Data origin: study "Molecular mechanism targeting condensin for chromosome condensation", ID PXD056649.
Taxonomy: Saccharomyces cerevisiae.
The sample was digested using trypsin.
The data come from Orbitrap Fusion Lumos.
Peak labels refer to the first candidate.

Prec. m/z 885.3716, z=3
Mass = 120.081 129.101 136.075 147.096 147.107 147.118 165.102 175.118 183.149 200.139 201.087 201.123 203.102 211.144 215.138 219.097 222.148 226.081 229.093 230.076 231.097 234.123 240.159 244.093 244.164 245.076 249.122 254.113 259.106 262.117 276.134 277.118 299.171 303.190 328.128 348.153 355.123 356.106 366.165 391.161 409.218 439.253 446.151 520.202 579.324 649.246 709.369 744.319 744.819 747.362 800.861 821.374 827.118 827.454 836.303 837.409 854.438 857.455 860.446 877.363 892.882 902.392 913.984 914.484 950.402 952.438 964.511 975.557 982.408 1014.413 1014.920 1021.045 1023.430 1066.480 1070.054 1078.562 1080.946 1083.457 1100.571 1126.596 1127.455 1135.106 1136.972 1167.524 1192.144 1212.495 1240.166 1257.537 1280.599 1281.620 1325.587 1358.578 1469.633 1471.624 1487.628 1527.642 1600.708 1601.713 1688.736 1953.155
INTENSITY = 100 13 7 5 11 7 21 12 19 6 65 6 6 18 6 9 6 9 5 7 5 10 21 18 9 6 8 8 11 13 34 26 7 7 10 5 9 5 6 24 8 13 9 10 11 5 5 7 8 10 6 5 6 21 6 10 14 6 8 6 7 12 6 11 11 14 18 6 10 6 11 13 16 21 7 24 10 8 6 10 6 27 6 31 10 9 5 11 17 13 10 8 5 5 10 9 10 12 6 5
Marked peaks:
- y2, 219.10
- y3, 366.17
- b2, 276.13
- b3, 391.16
- b4, 520.20
- b5, 649.25
- b10, 1257.54
- b11, 1358.58
- b12, 1487.63
- b12²⁺, 744.32
- b13, 1600.71
- b13²⁺, 800.86
- b17²⁺, 1023.43
- y2-H2O, 201.09
- y3-H2O, 348.15
- b2-NH3, 259.11
- b15-H2O²⁺, 892.88
- b16-NH3²⁺, 950.40
- b17-NH3²⁺, 1014.92
- SDNE internal, 446.15
- immonium F, 120.08
- b12²⁺ 13C, 744.82
- b13 13C, 1601.71
Likeliest peptide: FQDEEQTEHLTELSDNEENFEA
Confidence in the match: secure
Other candidates: n/a
Modified residues: none | Calculated mass: 2653.0940 Da | Precursor error: -0.4 ppm | Explained intensity: 33% | Cleavages seen: 11 of 21 | Protein: Condensin complex subunit 3 (YCG1, Q06680) | Location: 185-206 | Taxon: Saccharomyces cerevisiae | Precursor neutral mass: 2653.093 Da | Termini: one end was not made by the enzyme